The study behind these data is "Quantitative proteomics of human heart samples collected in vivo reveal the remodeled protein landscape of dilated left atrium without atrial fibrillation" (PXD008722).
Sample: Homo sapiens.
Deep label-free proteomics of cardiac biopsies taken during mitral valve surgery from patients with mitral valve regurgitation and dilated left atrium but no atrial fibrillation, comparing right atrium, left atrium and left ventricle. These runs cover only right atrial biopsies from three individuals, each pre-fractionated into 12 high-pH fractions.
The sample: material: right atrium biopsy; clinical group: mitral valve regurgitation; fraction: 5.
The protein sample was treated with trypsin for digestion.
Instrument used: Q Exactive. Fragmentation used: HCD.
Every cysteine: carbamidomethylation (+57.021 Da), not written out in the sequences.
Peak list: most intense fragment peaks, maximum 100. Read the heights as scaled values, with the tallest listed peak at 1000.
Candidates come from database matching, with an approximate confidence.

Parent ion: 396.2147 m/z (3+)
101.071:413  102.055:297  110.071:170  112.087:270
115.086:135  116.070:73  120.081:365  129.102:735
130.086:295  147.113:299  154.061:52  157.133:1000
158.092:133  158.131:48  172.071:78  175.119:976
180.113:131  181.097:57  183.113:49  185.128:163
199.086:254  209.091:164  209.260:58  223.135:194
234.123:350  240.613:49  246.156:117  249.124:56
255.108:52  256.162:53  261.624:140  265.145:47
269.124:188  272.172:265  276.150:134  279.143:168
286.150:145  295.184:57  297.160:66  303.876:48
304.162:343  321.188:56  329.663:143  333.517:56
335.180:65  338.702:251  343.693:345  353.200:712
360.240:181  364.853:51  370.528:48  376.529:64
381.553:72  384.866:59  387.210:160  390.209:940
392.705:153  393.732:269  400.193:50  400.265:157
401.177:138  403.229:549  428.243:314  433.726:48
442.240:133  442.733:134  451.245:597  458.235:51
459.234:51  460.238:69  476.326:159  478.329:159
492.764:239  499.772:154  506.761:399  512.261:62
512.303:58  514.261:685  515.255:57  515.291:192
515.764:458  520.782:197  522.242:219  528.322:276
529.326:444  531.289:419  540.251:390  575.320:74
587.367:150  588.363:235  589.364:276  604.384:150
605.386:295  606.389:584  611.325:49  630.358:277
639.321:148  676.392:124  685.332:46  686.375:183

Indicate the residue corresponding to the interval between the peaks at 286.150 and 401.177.
The step is 115.027; aspartate (D) has residue mass 115.027 and matches it.

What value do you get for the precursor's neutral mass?
By the relation M = (m/z − 1.00728) × 3, M is 1185.622 Da.

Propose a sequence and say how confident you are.
ERDRVQVER - 99%

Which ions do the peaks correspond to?
101.071	immonium Q
102.055	a1
112.087	immonium R-NH3
158.092	y1-NH3
175.119	y1
269.124	b2-NH3
279.143	b4²⁺
286.150	b2
304.162	y2
353.200	y8³⁺
390.209	precursor-H2O³⁺
392.705	b6²⁺
393.732	y6²⁺
401.177	b3
403.229	y3
433.726	b7-NH3²⁺
442.240	b7²⁺
442.733	y7-NH3²⁺
451.245	y7²⁺
506.761	b8²⁺
514.261	y4-NH3
520.782	y8-NH3²⁺
531.289	y4
540.251	b4-NH3
630.358	y5
639.321	b5-NH3